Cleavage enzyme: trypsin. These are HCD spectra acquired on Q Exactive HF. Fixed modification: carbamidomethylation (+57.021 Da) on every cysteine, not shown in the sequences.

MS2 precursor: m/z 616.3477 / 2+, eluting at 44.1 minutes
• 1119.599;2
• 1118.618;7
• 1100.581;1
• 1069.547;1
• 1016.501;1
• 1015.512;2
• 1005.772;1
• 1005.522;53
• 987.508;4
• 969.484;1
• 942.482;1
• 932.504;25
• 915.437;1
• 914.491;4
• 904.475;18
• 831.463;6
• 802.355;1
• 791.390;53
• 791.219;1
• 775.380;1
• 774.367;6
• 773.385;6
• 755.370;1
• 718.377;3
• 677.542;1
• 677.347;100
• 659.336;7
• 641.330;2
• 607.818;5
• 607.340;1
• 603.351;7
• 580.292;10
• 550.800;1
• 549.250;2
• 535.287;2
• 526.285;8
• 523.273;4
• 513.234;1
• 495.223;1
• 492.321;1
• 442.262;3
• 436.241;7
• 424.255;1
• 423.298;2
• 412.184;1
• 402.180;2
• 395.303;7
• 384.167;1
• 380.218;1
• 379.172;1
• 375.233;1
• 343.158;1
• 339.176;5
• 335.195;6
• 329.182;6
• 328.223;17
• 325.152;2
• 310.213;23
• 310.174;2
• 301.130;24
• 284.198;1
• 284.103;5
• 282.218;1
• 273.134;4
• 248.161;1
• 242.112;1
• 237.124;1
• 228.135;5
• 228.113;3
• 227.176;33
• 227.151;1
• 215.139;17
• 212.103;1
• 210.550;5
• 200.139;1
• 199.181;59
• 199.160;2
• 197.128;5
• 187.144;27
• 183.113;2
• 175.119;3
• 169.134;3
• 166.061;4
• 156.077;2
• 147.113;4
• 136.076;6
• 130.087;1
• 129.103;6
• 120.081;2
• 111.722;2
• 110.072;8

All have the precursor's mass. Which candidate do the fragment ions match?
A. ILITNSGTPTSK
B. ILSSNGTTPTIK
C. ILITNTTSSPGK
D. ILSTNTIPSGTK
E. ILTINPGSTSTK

E
Count of matched b and y ions: 8 for A, 5 for B, 7 for C, 5 for D and 13 for E.

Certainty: 0.99
Peak identities:
677.35  y7
199.18  a2
791.39  y8
1005.52  y10
227.18  b2
187.14  int(LT-CO)
310.21  b3-H2O
904.48  y9
328.22  b3
215.14  int(LT)
580.29  y6
659.34  y7-H2O
436.24  y4
129.10  y1-H2O
329.18  int(TIN)
773.39  y8-H2O
774.37  y8-NH3
335.20  y3
228.14  int(IN)
197.13  int(LT-H2O)
339.18  y7²⁺
523.27  y5
147.11  y1
987.51  y10-H2O
423.30  b4-H2O
248.16  y2
212.10  int(NP)
130.09  y1-NH3
242.11  int(PGS)
607.34  precursor-H2O²⁺
550.80  y11-H2O²⁺
200.14  int(IN-CO)
Probable co-eluting peptide: YHTIDVESLR [z=2] - y1 175.12, b2 301.13, y3 375.23, b3 402.18, y6 718.38, y7 831.46, y8 932.50